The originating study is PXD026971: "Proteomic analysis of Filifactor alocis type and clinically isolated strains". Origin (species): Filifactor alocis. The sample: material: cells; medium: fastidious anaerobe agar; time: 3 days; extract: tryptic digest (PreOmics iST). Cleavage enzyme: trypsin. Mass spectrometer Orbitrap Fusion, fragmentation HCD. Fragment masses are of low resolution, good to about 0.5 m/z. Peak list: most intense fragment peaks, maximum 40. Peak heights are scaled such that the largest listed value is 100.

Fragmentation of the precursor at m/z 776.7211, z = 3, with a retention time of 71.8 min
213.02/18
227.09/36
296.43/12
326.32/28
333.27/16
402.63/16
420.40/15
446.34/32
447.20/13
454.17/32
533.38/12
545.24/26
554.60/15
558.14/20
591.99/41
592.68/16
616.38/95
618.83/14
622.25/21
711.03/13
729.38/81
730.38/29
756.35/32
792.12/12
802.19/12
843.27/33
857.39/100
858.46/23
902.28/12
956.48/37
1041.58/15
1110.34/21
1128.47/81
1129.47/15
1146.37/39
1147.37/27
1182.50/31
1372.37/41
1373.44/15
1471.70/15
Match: EYAVHEGDTGSPEVQIAVLTGR [0.90]
Mods: none
Formula: C100H158N28O36
Calculated mass: 2327.1394 Da
Precursor error: +0.9 ppm
Share of listed intensity explained: 59%
Bonds covered: 9 of 21
Protein: Small ribosomal subunit protein uS15 (rpsO, D6GRX7)
Taxon: Filifactor alocis
Precursor neutral mass: 2327.141 Da
Order not shown by the fragments: E1-S11, T20-R22
Peaks accounted for:
y8 857.39
y6 616.38
y7 729.38
b13 1372.37
y11^2+ 591.99
b11 1146.37
y9 956.48
y4 446.34
y11 1182.50
y7 13C 730.38
b11 13C 1147.37
y5 545.24
y8 13C 858.46
b12^2+ 622.25
y3 333.27
b13 13C 1373.44
b14 1471.70
y4 13C 447.20